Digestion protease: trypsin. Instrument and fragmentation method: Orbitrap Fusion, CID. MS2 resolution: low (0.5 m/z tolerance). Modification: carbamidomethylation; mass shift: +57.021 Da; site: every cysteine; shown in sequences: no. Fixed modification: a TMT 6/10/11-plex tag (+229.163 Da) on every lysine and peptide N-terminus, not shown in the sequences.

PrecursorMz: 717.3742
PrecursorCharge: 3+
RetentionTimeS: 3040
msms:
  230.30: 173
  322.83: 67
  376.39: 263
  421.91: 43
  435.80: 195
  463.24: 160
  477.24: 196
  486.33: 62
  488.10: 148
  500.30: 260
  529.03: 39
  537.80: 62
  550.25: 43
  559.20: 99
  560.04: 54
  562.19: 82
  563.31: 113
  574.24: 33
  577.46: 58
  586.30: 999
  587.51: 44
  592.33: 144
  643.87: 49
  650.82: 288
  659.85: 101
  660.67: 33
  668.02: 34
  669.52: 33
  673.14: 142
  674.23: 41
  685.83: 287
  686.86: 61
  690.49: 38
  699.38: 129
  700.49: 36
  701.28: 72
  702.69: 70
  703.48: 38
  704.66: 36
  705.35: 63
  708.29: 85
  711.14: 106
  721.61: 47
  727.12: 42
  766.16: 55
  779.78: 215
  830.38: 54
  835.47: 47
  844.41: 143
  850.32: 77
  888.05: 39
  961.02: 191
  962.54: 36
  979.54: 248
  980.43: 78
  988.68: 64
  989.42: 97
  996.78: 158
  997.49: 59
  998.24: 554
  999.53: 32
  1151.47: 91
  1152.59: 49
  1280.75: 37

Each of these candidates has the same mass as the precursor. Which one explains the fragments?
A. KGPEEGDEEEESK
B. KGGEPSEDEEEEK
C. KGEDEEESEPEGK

Selected: A, KGPEEGDEEEESK.

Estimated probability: 99%
Fragment matches: 586.30 (b7(2+)); 650.82 (b8(2+)); 376.39 (y1); 500.30 (b5(2+)); 979.54 (y6); 779.78 (b10(2+)); 435.80 (b4(2+)); 463.24 (y2); 592.33 (y3); 844.41 (b11(2+)); 1151.47 (y8); 980.43 (y6 iso1); 850.32 (y5); 322.83 (b2(2+)); 705.35 (y10(2+)); 1152.59 (y8 iso1); 529.03 (b6(2+)); 888.05 (b12(2+)); 1280.75 (y9); 574.24 (y3-H2O); 999.53 (b5)